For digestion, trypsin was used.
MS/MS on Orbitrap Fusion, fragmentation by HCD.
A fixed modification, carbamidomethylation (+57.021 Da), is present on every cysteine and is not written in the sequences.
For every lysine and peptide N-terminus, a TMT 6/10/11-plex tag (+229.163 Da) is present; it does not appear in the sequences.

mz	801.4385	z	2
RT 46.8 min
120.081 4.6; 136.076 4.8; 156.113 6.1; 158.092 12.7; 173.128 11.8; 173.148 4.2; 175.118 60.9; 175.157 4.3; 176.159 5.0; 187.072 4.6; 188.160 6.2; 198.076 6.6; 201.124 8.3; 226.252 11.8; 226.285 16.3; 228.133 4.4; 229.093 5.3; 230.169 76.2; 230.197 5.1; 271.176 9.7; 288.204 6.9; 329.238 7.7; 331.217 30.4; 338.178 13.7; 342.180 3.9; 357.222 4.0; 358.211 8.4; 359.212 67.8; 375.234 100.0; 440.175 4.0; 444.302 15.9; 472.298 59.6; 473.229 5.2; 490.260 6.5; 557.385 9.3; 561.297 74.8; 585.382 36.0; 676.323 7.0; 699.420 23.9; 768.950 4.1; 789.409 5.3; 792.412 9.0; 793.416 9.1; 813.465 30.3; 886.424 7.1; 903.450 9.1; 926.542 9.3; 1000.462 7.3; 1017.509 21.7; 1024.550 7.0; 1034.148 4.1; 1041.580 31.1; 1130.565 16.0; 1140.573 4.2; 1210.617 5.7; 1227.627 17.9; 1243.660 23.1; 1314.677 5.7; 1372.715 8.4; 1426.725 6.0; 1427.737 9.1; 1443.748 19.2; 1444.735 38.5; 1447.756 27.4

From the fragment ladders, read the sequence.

The uncharged mass of the precursor at m/z 801.4385 (2+) is 1600.862 Da.

y ions, from the C-terminus, starting at water plus a proton (19.018):
y1 175.118: +156.100 = R
y2 288.204: +113.086 = L/I
y3 375.234: +87.030 = S
y4 490.260: +115.026 = D
y5 561.297: +71.037 = A
y6 676.323: +115.026 = D
y7 789.409: +113.086 = L/I
y8 903.450: +114.041 = N
y10 1130.565: +227.115 = a gap that could be L/I + N, or Q + V
y11 1243.660: +113.095 = L/I
Difference between MH+ and the last y ion: 358.21 = E with the terminal +229.16

From a start of one proton (1.007), the b ions read from the N-terminal end:
b1 359.212: +358.205 = E with the terminal +229.16
b2 472.298: +113.086 = L/I
b3 585.382: +113.084 = L/I
b4 699.420: +114.038 = N
b5 813.465: +114.045 = N
b6 926.542: +113.077 = L/I
b7 1041.580: +115.038 = D
b9 1227.627: +186.047 = a gap that could be A + D, or E + G
b10 1314.677: +87.050 = S
Going from the last b ion to the whole peptide (MH+ minus water): 269.18 = a gap that could be L/I + R

Calculated mass 1600.862 Da; matched peptide ELINNLDADSLR. The ladders do not distinguish L from I.

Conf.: 99%
Fragment matches: y1-NH3 = 158.092 | int SL-CO = 173.128 | y1 = 175.118 | int DA = 187.072 | int SL = 201.124 | int IN = 228.133 | int NN = 229.093 | tag ion = 230.169 | y2-NH3 = 271.176 | y2 = 288.204 | a1 = 331.217 | y3-H2O = 357.222 | y3-NH3 = 358.211 | b1 = 359.212 | y3 = 375.234 | a2 = 444.302 | b2 = 472.298 | y4-NH3 = 473.229 | y4 = 490.260 | a3 = 557.385 | y5 = 561.297 | b3 = 585.382 | y6 = 676.323 | b4 = 699.420 | y7 = 789.409 | b5 = 813.465 | y8-NH3 = 886.424 | y8 = 903.450 | b6 = 926.542 | y9-NH3 = 1000.462 | b7-NH3 = 1024.550 | b7 = 1041.580 | y10 = 1130.565 | b9-NH3 = 1210.617 | b9 = 1227.627 | y11 = 1243.660 | b10 = 1314.677 | b11 = 1427.737